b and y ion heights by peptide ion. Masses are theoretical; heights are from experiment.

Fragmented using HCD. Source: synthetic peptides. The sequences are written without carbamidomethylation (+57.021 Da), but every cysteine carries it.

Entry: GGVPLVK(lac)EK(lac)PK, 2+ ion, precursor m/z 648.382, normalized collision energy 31
115.050 ... 1 <b2>
147.113 ... 14 <y1>
214.119 ... 9 <b3>
244.166 ... 16 <y2>
311.171 ... 3 <b4>
424.255 ... 4 <b5>
436.758 ... 6 <y6²⁺>
444.282 ... 10 <y3>
493.300 ... 3 <y7²⁺>
523.324 ... 2 <b6>
541.826 ... 100 <y8²⁺>
573.324 ... 13 <y4>
723.440 ... 1 <b7>
773.440 ... 33 <y5>
852.483 ... 1 <b8>
872.509 ... 40 <y6>
985.593 ... 14 <y7>
1052.599 ... 1 <b9>
1082.646 ... 36 <y8>
1149.651 ... 1 <b10>

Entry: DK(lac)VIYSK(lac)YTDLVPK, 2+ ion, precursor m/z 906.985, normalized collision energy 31
147.113 ... 24 <y1>
244.166 ... 51 <y2>
316.150 ... 100 <b2>
343.234 ... 7 <y3>
415.219 ... 61 <b3>
456.318 ... 4 <y4>
518.290 ... 1 <y8²⁺>
528.303 ... 26 <b4>
571.345 ... 4 <y5>
621.816 ... 3 <b9²⁺>
643.337 ... 5 <y10²⁺>
679.330 ... 6 <b10²⁺>
691.366 ... 8 <b5>
699.879 ... 1 <y11²⁺>
778.398 ... 10 <b6>
785.406 ... 2 <b12²⁺>
978.514 ... 2 <b7>
1122.604 ... 15 <y9>
1141.578 ... 2 <b8>
1242.625 ... 5 <b9>
1285.667 ... 13 <y10>
1357.652 ... 3 <b10>
1398.751 ... 8 <y11>
1470.736 ... 1 <b11>
1497.820 ... 2 <y12>
1666.857 ... 1 <b13>

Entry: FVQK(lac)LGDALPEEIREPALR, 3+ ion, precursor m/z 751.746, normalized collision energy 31
175.119 ... 14 <y1>
247.144 ... 16 <b2>
288.203 ... 3 <y2>
359.240 ... 1 <y3>
371.222 ... 2 <y6²⁺>
373.216 ... 1 <b6²⁺>
375.203 ... 14 <b3>
427.764 ... 3 <y7²⁺>
456.293 ... 17 <y4>
492.285 ... 3 <y8²⁺>
575.319 ... 13 <b4>
585.336 ... 3 <y5>
605.333 ... 22 <y10²⁺>
661.875 ... 11 <y11²⁺>
688.403 ... 2 <b5>
697.394 ... 41 <y12²⁺>
700.359 ... 1 <b12²⁺>
741.437 ... 3 <y6>
745.424 ... 1 <b6>
754.907 ... 12 <y13²⁺>
783.418 ... 100 <y14²⁺>
839.960 ... 66 <y15²⁺>
854.521 ... 1 <y7>
940.018 ... 34 <y16²⁺>
983.563 ... 1 <y8>
1004.047 ... 18 <y17²⁺>
1044.572 ... 1 <b9>
1053.581 ... 2 <y18²⁺>
1209.659 ... 1 <y10>
1668.896 ... 1 <b14>

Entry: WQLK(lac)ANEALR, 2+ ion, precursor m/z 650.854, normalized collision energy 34
175.119 ... 30 <y1>
288.203 ... 5 <y2>
315.145 ... 28 <b2>
359.240 ... 8 <y3>
428.229 ... 5 <b3>
437.243 ... 3 <y7²⁺>
488.283 ... 5 <y4>
493.785 ... 2 <y8²⁺>
602.326 ... 16 <y5>
673.363 ... 49 <y6>
873.479 ... 49 <y7>
986.563 ... 100 <y8>
1114.621 ... 15 <y9>